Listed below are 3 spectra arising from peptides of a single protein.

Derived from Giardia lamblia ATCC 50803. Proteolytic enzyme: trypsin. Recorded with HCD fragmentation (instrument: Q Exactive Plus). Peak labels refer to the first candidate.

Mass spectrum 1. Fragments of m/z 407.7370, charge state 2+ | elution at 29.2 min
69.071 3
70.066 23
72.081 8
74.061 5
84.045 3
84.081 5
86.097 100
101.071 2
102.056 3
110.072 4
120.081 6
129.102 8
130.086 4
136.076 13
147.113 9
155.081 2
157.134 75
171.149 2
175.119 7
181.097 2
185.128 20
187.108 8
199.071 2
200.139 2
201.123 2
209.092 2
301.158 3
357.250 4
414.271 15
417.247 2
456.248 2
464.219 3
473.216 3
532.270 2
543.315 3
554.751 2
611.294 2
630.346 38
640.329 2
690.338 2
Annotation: 147.113 y1; 357.250 y3; 414.271 y4; 543.315 y5; 630.346 y6; 185.128 b2; 129.102 y1-H2O; 130.086 y1-NH3; 157.134 a2; 155.081 internal-GP; 201.123 internal-LS; 70.066 immonium P; 84.045 immonium E-H2O; 84.081 immonium K-NH3; 86.097 immonium L/I; 102.056 immonium E
Peptide: ALSEGPLK
Certainty: 99%

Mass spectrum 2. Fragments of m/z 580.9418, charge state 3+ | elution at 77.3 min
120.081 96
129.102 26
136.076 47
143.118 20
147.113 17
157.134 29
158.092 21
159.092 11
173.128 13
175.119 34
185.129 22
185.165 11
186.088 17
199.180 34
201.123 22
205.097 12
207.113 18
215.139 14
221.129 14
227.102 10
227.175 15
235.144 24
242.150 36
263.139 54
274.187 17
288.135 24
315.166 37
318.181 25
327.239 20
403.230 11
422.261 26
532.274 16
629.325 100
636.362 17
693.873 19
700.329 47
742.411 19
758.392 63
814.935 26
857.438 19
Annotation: 175.119 y1; 274.187 y2; 403.230 y3; 532.274 y4; 629.325 y5; 315.166 y5²⁺; 742.411 y6; 857.438 y7; 186.088 b2; 158.092 a2; 120.081 immonium F; 136.076 immonium Y
Peptide: NASYAETFDLPEEVR
Certainty: 99%

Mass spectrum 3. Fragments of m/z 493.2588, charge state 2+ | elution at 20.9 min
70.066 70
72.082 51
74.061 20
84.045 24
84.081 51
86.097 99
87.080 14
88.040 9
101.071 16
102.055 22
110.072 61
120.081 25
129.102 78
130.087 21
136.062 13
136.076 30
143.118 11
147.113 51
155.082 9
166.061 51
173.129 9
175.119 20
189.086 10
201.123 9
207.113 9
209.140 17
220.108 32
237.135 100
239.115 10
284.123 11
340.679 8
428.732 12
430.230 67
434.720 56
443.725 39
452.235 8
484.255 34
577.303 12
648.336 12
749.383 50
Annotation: 147.113 y1; 430.230 y4; 577.303 y5; 648.336 y6; 749.383 y7; 443.725 y8²⁺; 237.135 b2; 129.102 y1-H2O; 130.087 y1-NH3; 434.720 y8-H2O²⁺; 209.140 a2; 484.255 parent-H2O²⁺; 155.082 internal-PG; 239.115 internal-HT; 284.123 internal-PGE; 70.066 immonium P; 72.082 immonium V; 74.061 immonium T; 84.045 immonium E-H2O; 84.081 immonium K-NH3; 102.055 immonium E; 110.072 immonium H; 120.081 immonium F
Peptide: VHTAFPGEK
Certainty: 99%

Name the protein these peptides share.
Phosphatidylinositol transfer protein alpha isoform (GL50803_004197, A8BQI1, Giardia intestinalis).

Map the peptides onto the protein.
NASYAETFDLPEEVR (127-141), ALSEGPLK (222-229), VHTAFPGEK (252-260).

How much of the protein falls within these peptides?
32 of 345 residues; coverage 9%.